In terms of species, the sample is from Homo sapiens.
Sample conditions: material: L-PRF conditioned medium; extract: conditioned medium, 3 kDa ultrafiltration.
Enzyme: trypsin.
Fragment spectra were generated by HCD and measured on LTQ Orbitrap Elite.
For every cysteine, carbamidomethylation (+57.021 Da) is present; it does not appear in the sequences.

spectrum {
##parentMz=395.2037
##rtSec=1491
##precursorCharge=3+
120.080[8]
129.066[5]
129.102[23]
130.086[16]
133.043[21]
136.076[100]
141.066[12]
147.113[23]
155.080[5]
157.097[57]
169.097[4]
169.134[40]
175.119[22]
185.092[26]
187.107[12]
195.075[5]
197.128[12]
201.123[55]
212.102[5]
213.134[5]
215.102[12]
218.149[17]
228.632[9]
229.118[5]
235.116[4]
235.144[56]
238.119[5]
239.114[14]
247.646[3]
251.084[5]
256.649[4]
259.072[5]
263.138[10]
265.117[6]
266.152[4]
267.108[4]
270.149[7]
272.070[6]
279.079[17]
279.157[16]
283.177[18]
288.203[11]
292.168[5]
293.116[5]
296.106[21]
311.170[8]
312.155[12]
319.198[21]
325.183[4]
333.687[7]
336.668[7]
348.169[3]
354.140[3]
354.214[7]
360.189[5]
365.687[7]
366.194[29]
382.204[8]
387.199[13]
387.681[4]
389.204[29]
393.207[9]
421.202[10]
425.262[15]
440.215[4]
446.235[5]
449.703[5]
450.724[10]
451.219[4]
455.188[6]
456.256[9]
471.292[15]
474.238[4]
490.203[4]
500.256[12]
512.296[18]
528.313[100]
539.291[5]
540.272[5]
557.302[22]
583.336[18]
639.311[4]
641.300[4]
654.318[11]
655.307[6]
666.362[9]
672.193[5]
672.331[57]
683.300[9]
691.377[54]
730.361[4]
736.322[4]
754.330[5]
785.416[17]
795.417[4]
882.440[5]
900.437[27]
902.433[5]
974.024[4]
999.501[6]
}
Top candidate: SPVDIDTHTAK (prob. 99%)
Monoisotopic mass: 1182.5881 Da
Error: +1.0 ppm
Explained intensity: 40%
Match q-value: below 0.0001
Source protein: Carbonic anhydrase 2 (CA2, P00918)
Organism: Homo sapiens
Observed mass: 1182.589 Da
Explained peaks: 129.102 [y1-H2O] | 130.086 [y1-NH3] | 147.113 [y1] | 157.097 [a2] | 185.092 [b2] | 201.123 [y2-NH3] | 218.149 [y2] | 228.632 [y4^2+] | 266.152 [b3-H2O] | 270.149 [y5-H2O^2+] | 279.157 [y5^2+] | 312.155 [PVD internal] | 319.198 [y3] | 336.668 [y6^2+] | 354.140 [DTH internal] | 366.194 [y10^3+] | 389.204 [precursor-H2O^3+] | 393.207 [y7^2+] | 450.724 [y8^2+] | 455.188 [DTHT internal] | 456.256 [y4] | 500.256 [y9^2+] | 539.291 [y5-H2O] | 540.272 [y5-NH3] | 557.302 [y5] | 654.318 [y6-H2O] | 655.307 [y6-NH3] | 672.331 [y6] | 785.416 [y7] | 882.440 [y8-H2O] | 900.437 [y8] | 999.501 [y9]